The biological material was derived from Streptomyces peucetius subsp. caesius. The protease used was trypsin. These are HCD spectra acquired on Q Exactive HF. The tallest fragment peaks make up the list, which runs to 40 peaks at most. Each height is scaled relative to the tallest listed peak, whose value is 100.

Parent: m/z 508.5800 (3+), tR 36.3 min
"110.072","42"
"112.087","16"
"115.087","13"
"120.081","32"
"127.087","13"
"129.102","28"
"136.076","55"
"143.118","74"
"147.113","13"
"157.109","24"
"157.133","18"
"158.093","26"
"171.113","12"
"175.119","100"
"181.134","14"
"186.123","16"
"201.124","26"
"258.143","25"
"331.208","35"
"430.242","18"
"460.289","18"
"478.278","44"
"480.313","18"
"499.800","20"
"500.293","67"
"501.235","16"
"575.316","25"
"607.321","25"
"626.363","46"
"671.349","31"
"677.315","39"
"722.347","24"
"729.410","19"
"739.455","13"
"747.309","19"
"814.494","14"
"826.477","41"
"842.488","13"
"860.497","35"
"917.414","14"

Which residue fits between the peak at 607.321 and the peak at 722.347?
Measured gap 115.026 versus residue mass 115.027: a match to aspartate (D).

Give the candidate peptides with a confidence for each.
GITRQDMDEFGVR
Reliability: 0.99
Competing matches: n/a

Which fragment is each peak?
112.087 = imm R-NH3 | 120.081 = imm F | 143.118 = a(2)+ | 157.109 = y(1)-H2O+ | 158.093 = y(1)-NH3+ | 171.113 = b(2)+ | 175.119 = y(1)+ | 331.208 = y(3)+ | 478.278 = y(4)+ | 607.321 = y(5)+ | 671.349 = b(6)+ | 677.315 = y(11)++ | 722.347 = y(6)+ | 917.414 = b(8)+

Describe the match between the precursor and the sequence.
The calculated value is m/z 508.5806, and the resulting error is -1.1 ppm.